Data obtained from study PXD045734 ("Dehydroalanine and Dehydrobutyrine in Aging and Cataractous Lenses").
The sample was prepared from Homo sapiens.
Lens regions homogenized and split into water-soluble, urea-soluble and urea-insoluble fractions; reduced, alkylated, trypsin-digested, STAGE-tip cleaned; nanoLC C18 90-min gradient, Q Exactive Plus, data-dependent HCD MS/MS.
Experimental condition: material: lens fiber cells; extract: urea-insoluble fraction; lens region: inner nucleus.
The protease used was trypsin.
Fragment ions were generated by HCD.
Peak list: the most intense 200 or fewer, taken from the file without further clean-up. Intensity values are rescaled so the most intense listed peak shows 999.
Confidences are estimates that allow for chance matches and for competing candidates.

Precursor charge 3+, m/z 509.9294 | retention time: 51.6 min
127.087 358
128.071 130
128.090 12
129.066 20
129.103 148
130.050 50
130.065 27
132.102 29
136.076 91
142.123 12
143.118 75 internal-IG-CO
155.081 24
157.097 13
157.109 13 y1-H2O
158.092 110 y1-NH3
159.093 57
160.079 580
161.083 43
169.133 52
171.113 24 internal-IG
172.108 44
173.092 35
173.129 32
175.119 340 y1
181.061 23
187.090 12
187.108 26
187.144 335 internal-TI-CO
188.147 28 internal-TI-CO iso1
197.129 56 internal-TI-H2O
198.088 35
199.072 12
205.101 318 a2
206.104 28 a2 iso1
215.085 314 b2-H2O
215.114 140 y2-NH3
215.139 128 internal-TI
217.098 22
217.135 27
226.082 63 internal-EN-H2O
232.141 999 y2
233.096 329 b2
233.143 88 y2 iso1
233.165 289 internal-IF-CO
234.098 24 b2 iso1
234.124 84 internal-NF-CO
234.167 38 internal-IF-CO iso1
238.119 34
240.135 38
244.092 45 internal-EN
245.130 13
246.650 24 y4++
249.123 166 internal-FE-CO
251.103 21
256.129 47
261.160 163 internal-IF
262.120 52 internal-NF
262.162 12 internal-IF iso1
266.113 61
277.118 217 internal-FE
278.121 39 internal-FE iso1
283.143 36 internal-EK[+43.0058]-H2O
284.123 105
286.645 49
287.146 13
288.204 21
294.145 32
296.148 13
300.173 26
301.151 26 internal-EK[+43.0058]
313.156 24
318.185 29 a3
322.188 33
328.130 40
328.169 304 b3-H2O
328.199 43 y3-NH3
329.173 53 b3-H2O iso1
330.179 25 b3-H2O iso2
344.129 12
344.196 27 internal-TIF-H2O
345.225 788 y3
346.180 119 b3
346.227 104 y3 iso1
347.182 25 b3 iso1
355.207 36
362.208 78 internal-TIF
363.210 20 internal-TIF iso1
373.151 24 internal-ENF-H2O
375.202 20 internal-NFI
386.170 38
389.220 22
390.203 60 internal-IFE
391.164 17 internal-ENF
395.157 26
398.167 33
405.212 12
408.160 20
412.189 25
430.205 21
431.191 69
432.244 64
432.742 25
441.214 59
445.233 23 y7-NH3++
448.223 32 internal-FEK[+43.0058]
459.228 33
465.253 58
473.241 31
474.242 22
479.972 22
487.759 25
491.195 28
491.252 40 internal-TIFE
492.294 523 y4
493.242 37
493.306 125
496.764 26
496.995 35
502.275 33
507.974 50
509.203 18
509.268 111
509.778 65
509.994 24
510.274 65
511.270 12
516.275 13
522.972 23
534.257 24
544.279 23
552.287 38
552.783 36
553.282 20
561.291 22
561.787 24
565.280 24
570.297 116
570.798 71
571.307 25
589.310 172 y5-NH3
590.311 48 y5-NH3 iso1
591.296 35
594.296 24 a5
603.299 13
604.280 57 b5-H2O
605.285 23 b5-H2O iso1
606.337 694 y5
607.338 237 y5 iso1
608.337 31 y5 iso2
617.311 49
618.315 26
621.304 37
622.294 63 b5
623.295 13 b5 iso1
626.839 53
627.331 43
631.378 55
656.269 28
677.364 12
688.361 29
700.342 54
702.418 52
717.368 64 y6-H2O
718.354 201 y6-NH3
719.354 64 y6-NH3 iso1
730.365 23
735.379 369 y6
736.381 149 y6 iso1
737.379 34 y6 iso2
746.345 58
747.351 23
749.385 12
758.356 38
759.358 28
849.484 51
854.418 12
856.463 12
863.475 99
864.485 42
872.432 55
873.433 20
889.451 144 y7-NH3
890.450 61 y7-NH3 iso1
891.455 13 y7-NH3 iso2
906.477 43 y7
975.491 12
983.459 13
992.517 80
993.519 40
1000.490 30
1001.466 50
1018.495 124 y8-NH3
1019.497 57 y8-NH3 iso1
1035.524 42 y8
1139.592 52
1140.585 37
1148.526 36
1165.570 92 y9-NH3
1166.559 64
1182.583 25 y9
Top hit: MTIFEK[+43.0058]ENFIGR
Estimated probability: 90%
PTMs: carbamylation on K6
Elemental formula: C68H106N18O20S
Monoisotopic mass: 1526.7551 Da
Error: +7.3 ppm
Explained intensity: 64%
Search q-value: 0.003
Protein match: Beta-crystallin A3 (CRYBA1, P05813)
Protein positions: 126-137
Precursor neutral mass: 1526.766 Da
Order taken from the database: M1-T2